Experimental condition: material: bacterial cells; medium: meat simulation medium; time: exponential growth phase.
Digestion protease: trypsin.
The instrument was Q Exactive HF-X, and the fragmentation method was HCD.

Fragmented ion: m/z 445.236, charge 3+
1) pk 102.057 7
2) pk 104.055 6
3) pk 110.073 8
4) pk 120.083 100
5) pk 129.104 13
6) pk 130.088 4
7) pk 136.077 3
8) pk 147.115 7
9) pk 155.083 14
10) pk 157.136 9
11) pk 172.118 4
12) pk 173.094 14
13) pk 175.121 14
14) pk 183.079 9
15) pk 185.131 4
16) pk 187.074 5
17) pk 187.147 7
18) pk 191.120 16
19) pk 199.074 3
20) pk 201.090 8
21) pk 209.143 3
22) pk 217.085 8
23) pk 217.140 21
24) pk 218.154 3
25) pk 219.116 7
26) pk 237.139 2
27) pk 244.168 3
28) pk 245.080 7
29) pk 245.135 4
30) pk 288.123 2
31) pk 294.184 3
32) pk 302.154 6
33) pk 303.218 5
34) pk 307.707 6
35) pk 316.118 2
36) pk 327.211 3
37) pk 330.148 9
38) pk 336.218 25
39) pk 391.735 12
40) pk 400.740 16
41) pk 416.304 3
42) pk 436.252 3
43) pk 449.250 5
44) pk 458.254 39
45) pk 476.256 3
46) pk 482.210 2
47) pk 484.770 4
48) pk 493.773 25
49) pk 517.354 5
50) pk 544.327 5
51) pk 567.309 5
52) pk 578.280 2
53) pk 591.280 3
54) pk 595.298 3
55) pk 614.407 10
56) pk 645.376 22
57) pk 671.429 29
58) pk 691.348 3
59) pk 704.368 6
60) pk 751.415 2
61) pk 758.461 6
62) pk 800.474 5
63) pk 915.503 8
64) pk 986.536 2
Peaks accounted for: {"y1+": 175.121, "y2+": 303.218, "y3+": 416.304, "y4+": 517.354, "y5+": 614.407, "y5++": 307.707, "y6+": 671.429, "y6++": 336.218, "y7+": 800.474, "y7++": 400.740, "y8+": 915.503, "y8++": 458.254, "y9+": 986.536, "y9++": 493.773, "y10++": 567.309, "b2+": 201.090, "y6-H2O++": 327.211, "y7-H2O++": 391.735, "y8-H2O++": 449.250, "y9-H2O++": 484.770, "b2-H2O+": 183.079, "b3-H2O+": 330.148, "a1+": 102.057, "a2+": 173.094, "internal-GP": 155.083, "internal-AN[+0.9840]": 187.074, "internal-AF-CO": 191.120, "internal-N[+0.9840]E-CO": 217.085, "internal-AF": 219.116, "internal-N[+0.9840]E": 245.080, "internal-AN[+0.9840]E": 316.118, "imm(F)": 120.083}
Peptide matches: {"EAFAN[+0.9840]EGPTLKR": 0.99}
PTMs: deamidation on N5 | Explained intensity: 71% | Cleavages seen: 10 of 11 | Source protein: Large ribosomal subunit protein uL22 (rplV, A0AB35G097) | Species: Leuconostoc gelidum | Observed mass: 1332.686 Da